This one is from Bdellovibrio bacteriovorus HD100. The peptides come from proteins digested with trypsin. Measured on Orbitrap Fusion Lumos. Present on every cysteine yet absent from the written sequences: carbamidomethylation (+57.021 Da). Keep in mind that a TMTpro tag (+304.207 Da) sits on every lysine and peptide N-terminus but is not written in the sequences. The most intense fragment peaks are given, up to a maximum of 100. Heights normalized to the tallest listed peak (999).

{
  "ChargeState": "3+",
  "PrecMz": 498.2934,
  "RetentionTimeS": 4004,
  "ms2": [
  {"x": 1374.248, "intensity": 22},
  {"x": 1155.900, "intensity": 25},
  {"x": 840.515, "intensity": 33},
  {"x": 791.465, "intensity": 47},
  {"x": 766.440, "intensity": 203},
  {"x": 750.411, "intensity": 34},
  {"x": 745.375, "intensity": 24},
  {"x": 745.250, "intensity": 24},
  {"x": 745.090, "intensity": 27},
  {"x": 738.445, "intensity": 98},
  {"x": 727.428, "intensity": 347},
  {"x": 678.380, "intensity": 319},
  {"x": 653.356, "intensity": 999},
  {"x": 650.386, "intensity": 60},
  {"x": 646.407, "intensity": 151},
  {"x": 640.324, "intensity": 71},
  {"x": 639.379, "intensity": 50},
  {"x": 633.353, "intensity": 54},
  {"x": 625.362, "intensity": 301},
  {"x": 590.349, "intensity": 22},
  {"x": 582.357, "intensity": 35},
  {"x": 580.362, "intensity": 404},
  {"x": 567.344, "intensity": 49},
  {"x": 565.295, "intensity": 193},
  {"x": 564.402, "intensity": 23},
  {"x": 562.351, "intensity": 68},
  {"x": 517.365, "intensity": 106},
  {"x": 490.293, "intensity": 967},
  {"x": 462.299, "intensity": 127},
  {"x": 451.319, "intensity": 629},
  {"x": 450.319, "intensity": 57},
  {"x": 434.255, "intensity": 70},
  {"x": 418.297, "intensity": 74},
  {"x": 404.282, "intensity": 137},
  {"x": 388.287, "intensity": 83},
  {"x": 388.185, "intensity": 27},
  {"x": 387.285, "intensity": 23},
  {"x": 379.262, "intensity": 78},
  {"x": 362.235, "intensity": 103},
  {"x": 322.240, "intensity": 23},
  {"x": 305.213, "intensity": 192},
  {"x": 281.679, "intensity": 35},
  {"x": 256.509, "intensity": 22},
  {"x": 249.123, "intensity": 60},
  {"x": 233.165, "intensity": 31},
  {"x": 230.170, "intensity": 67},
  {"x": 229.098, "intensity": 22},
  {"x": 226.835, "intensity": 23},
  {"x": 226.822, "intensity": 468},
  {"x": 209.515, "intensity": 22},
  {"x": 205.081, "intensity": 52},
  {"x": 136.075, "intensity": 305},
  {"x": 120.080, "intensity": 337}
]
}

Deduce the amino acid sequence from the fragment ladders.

The precursor at m/z 498.2934 with charge 3+ has a neutral mass of 1491.858 Da.

The y ladder begins at 19.018 (water plus a proton) and is read from the C-terminus:
y1 451.319: +432.301 = K(+304.21)
y2 580.362: +129.043 = E
y3 727.428: +147.066 = F
y4 840.515: +113.087 = L/I
MH+ - last y ion: 652.35 = a stretch of undetermined residues

From a start of one proton (1.007), the b ions read from the N-terminal end:
b1 362.235: +361.228 = G with the terminal +304.21
b2 490.293: +128.058 = Q
b3 653.356: +163.063 = Y
b4 766.440: +113.084 = L/I
From the end of the b ladder to the whole peptide (MH+, less water): 708.42 = a stretch of undetermined residues

Assigned peptide GQYLFEK, theoretical mass 1491.858 Da. Telling L from I takes more than these masses.

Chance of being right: 0.99
Peak identities:
120.080 imm F
136.075 imm Y
281.679 y2-H2O(2+)
305.213 intact tag
362.235 b1
451.319 y1
462.299 a2
490.293 b2
562.351 y2-H2O
580.362 y2
625.362 a3
653.356 b3
727.428 y3
738.445 a4
766.440 b4
840.515 y4